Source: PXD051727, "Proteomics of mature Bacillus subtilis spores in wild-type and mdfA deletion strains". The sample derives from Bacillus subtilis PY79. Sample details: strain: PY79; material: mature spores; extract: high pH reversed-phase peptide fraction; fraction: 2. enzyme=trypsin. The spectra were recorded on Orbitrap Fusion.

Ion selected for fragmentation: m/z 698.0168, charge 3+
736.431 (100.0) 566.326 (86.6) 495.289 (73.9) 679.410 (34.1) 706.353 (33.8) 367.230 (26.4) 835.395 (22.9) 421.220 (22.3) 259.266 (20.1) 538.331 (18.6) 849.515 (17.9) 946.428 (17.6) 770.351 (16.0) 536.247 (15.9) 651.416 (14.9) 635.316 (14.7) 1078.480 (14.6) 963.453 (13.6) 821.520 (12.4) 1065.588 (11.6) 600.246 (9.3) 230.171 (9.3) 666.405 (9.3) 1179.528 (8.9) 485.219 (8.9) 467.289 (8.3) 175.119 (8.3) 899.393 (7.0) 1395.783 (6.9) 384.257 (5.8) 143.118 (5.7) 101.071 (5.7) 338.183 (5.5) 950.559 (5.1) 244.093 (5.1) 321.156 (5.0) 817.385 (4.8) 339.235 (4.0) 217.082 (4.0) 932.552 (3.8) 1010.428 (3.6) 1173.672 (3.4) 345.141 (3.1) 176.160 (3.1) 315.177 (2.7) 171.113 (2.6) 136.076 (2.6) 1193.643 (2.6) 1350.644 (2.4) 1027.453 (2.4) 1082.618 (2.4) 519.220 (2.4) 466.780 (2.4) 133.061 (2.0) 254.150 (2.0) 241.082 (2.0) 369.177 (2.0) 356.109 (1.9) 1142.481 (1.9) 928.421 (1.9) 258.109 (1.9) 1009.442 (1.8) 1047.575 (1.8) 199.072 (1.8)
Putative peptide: [TMT6plex]-HQALGLTDQEAVDM[Oxidation]YR, 99%
Chemical formula: C86[13C]4H143N24[15N]O30S
Intensity explained: 88%
Bond coverage: 14 of 15
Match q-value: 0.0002
Protein match: 2-oxoisovalerate dehydrogenase subunit alpha (bfmBAA, P37940)
Residues: 6-21
Taxon: Bacillus subtilis
Neutral mass: 2091.029 Da
Assigned peaks: 175.12 y1, 338.18 y2, 485.22 y3, 600.25 y4, 770.35 y6, 899.39 y7, 1027.45 y8, 1142.48 y9, 367.23 b1, 495.29 b2, 566.33 b3, 679.41 b4, 736.43 b5, 849.52 b6, 950.56 b7, 1065.59 b8, 1193.64 b9, 321.16 y2-17, 421.22 y3-64, 536.25 y4-64, 635.32 y5-64, 706.35 y6-64, 835.40 y7-64, 963.45 y8-64, 1009.44 y8-18, 1010.43 y8-17, 1078.48 y9-64, 1179.53 y10-64, 932.55 b7-18, 466.78 b7-18(2+), 1047.58 b8-18, 339.24 a1, 467.29 a2, 538.33 a3, 651.42 a4, 821.52 a6, 143.12 internal LG-28, 171.11 internal LG, 199.07 internal TD-18, 217.08 internal TD, 244.09 internal DQ, 258.11 internal QE, 345.14 internal TDQ, 101.07 Imm-Q, 136.08 Imm-Y, 230.17 intact tag